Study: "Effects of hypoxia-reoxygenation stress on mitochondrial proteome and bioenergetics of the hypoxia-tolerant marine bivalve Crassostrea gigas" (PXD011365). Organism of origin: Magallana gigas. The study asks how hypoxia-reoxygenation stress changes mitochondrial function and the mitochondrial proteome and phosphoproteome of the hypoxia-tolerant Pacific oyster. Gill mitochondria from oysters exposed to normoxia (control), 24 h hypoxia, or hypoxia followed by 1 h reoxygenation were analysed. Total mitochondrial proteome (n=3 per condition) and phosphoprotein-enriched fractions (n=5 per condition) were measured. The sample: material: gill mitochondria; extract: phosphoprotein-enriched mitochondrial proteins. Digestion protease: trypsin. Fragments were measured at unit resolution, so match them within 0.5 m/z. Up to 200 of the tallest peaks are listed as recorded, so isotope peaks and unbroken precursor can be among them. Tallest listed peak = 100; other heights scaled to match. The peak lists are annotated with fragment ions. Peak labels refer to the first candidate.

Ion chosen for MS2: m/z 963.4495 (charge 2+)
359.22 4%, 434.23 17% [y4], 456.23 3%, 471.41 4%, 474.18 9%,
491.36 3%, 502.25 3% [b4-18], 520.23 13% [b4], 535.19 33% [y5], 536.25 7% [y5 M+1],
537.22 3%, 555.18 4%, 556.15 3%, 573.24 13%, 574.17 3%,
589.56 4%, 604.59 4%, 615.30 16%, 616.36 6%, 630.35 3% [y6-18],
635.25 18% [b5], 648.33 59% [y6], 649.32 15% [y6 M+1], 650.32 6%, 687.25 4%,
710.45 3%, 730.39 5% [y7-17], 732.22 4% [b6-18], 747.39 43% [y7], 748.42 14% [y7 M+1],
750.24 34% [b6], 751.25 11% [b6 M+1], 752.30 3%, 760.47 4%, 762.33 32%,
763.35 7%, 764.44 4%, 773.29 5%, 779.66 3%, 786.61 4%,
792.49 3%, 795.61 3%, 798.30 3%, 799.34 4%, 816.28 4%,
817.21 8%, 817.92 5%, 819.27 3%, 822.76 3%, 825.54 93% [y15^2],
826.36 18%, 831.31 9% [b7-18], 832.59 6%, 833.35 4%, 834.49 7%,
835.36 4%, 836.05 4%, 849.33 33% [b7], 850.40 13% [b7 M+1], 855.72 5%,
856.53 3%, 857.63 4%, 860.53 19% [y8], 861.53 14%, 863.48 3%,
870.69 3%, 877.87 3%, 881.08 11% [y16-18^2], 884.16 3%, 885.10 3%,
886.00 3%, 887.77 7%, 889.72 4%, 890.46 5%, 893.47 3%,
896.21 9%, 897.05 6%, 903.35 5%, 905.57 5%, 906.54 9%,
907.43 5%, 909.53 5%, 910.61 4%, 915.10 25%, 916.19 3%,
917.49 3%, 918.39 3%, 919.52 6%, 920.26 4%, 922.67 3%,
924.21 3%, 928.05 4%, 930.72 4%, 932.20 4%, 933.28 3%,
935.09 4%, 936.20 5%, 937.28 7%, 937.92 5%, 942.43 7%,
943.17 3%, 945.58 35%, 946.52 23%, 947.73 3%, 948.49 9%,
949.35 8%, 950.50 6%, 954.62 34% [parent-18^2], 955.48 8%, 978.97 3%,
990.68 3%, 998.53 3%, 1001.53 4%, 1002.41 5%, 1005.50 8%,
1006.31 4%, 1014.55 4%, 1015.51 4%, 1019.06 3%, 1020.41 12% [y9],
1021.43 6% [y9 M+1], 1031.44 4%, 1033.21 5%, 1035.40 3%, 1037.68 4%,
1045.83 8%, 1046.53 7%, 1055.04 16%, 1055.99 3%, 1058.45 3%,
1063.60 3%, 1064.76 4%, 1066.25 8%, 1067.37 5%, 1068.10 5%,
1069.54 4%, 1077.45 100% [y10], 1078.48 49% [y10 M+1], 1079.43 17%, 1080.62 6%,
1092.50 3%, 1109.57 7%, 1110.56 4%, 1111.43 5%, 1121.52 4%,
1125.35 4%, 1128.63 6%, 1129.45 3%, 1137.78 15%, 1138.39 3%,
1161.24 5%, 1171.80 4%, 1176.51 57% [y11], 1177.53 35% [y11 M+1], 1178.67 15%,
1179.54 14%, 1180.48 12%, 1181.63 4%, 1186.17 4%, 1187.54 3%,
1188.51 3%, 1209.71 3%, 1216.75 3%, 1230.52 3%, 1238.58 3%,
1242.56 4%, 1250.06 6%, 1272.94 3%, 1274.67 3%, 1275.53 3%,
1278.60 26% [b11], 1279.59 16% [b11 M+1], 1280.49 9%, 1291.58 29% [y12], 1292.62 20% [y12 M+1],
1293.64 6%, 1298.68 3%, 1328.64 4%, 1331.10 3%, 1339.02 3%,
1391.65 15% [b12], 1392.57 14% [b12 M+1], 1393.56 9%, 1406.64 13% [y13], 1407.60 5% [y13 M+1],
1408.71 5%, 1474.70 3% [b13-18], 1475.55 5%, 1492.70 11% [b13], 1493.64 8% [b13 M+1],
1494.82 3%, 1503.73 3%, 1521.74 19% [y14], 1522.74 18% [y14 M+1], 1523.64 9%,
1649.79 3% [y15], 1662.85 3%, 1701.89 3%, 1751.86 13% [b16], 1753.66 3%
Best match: FEKDDDVGC[+57.0215]IVLTGSDR (99%)
Calculated mass: 1924.8837 Da; Matched intensity: 52%; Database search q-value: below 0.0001; Source protein: Enoyl-CoA hydratase, mitochondrial (A0A8W8ICD2); Neutral mass: 1924.884 Da; Order taken from the database: F1-E2, G14-D16